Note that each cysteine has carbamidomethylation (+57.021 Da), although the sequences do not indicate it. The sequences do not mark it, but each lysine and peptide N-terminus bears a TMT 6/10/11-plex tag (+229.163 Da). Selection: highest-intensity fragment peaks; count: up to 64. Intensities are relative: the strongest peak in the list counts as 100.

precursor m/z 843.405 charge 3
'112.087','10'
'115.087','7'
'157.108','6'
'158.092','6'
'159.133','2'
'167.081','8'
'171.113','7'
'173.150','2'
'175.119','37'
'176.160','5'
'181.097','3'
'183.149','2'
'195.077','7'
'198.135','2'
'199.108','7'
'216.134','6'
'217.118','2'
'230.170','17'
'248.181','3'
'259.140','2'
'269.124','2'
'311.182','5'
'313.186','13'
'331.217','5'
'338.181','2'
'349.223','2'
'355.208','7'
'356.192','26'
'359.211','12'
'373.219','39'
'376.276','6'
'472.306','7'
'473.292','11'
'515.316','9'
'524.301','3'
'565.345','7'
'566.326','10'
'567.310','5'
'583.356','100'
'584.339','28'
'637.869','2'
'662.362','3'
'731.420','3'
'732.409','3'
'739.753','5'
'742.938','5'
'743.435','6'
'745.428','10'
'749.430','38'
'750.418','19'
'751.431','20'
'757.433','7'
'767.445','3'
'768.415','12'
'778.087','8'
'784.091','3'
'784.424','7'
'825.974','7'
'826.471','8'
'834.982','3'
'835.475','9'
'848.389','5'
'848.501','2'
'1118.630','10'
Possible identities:
1) ERS(+79.97)PS(+79.97)PLRGNVVPS(+79.97)PLPTR 99%
PTMs: phosphorylation on S3, phosphorylation on S5 and phosphorylation on S14 | Elemental formula: C97[13C]4H174N30[15N]O38P3 | Bond coverage: 5 of 18 | Species: Homo sapiens
Matched peaks:
'112.087','10' "imm. R-NH3"
'115.087','7' "?"
'157.108','6' "y1-H2O+"
'158.092','6' "y1-NH3+"
'159.133','2' "?"
'167.081','8' "?"
'171.113','7' "int PT-CO"
'173.150','2' "?"
'175.119','37' "y1+"
'176.160','5' "?"
'181.097','3' "int PT-H2O"
'183.149','2' "?"
'195.077','7' "?"
'198.135','2' "?"
'199.108','7' "int PT"
'216.134','6' "?"
'217.118','2' "?"
'230.170','17' "intact tag"
'248.181','3' "?"
'259.140','2' "y2-NH3+"
'269.124','2' "?"
'311.182','5' "?"
'313.186','13' "int NVV"
'331.217','5' "a1+"
'338.181','2' "?"
'349.223','2' "?"
'355.208','7' "y3-H2O+"
'356.192','26' "y3-NH3+"
'359.211','12' "b1+"
'373.219','39' "y3+"
'376.276','6' "?"
'472.306','7' "?"
'473.292','11' "?"
'515.316','9' "b2+"
'524.301','3' "?"
'565.345','7' "y5-H2O+"
'566.326','10' "y5-NH3+"
'567.310','5' "?"
'583.356','100' "y5+"
'584.339','28' "b3-H3PO4+"
'637.869','2' "y12-H3PO4++"
'662.362','3' "?"
'731.420','3' "?"
'732.409','3' "?"
'739.753','5' "?"
'742.938','5' "y14-H3PO4++"
'743.435','6' "y14-H3PO4++ iso1"
'745.428','10' "?"
'749.430','38' "y7-H3PO4+"
'750.418','19' "?"
'751.431','20' "?"
'757.433','7' "?"
'767.445','3' "?"
'768.415','12' "?"
'778.087','8' "?"
'784.091','3' "?"
'784.424','7' "?"
'825.974','7' "?"
'826.471','8' "?"
'834.982','3' "?"
'835.475','9' "?"
'848.389','5' "b5-H3PO4+"
'848.501','2' "y8-H3PO4+"
'1118.630','10' "y11-H3PO4+"

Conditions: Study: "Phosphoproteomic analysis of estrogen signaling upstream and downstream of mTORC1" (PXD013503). Sample species: Homo sapiens. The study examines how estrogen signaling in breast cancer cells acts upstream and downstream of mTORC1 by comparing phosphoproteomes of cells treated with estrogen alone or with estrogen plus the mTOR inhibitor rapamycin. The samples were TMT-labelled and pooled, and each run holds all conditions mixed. Conditions of this sample: strain: MCF-7; material: cells; mixed conditions: estrogen; estrogen plus rapamycin. Instrument of acquisition: Q Exactive.